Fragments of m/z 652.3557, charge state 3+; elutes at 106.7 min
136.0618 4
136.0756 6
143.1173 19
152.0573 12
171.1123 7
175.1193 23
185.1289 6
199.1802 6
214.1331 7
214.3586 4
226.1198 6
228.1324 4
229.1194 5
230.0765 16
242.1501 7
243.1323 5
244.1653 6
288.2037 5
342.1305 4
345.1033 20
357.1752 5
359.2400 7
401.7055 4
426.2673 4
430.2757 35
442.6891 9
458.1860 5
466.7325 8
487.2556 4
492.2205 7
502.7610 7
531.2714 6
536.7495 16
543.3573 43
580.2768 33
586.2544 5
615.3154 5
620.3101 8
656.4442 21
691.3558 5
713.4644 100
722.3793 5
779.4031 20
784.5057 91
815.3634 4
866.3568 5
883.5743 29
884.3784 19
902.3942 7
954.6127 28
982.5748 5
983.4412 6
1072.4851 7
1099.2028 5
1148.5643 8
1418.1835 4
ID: NDDIQGTASVAVAGLLAALR
Conf.: 0.65
Lower-ranked matches: NDDIQGTASVAVAGILAALR (0.30)
Peak annotations for the leading candidate:
  143.12 int. VA-CO
  171.11 int. VA
  175.12 y1
  185.13 int. LA
  228.13 int. VAG
  229.12 int. DI
  230.08 b2
  242.15 int. IQ
  288.20 y2
  345.10 b3
  357.18 int. DIQ
  359.24 y3
  430.28 y4
  458.19 b4
  543.36 y5
  586.25 b5
  656.44 y6
  713.46 y7
  784.51 y8
  815.36 b8
  883.57 y9
  884.38 b9-H2O
  902.39 b9
  954.61 y10
  983.44 b10-H2O
  1072.49 b11

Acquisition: The sample is from Homo sapiens. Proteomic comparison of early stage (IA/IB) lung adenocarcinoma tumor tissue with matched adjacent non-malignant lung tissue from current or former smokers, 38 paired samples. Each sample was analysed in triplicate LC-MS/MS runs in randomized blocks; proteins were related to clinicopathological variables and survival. The sample: material: lung tissue; clinical group: lung adenocarcinoma tumor; method: nanoLC-MS/MS, Q Exactive Plus, data-dependent, label-free. Note that fragmentation was by HCD.